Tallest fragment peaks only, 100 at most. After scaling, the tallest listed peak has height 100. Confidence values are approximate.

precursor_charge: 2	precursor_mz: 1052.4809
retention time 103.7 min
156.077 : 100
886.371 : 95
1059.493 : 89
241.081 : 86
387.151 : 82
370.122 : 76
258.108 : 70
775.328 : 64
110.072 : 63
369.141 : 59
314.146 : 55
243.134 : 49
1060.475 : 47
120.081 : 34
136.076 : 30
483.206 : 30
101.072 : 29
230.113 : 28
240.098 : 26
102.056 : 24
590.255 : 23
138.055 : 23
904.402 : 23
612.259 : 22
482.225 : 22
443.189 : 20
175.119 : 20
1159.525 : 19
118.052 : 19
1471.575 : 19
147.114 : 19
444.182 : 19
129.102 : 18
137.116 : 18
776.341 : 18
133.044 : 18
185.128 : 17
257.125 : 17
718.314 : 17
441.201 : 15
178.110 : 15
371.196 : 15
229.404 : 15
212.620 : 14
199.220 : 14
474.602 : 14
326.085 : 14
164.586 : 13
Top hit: QEELESTEVGVQGGAFEGTH (secure, 99%)
PTMs: none
Chemical formula: C88H134N24O36
Calculated monoisotopic mass: 2102.9393 Da
Precursor error: +3.8 ppm
Matched intensity: 71%
From protein: EH domain-containing protein 2 (EHD2, Q9NZN4)
Protein positions: 399-418
Neutral mass: 2102.947 Da
Residues whose order the peaks leave open: Q1-E2, L4-V9, G10-Q12, G14-A15
Labelled peaks:
a1	101.072
E immonium	102.056
H immonium	110.072
F immonium	120.081
y1	156.077
a2	230.113
b2-H2O	240.098
b2-NH3	241.081
internal EL	243.134
y2	257.125
b2	258.108
y3	314.146
b3-H2O	369.141
b3-NH3	370.122
b3	387.151
y4	443.189
b4-H2O	482.225
b4-NH3	483.206
y5	590.255
y7	718.314
y8	775.328
y9-NH3	886.371
y11	1059.493

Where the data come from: Organism(s): Homo sapiens. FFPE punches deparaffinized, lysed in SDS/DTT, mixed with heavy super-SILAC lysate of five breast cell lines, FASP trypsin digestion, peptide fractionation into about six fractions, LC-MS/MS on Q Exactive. Sample details: material: breast tumour tissue (FFPE) spiked with super-SILAC mix. Fragmentation type: HCD.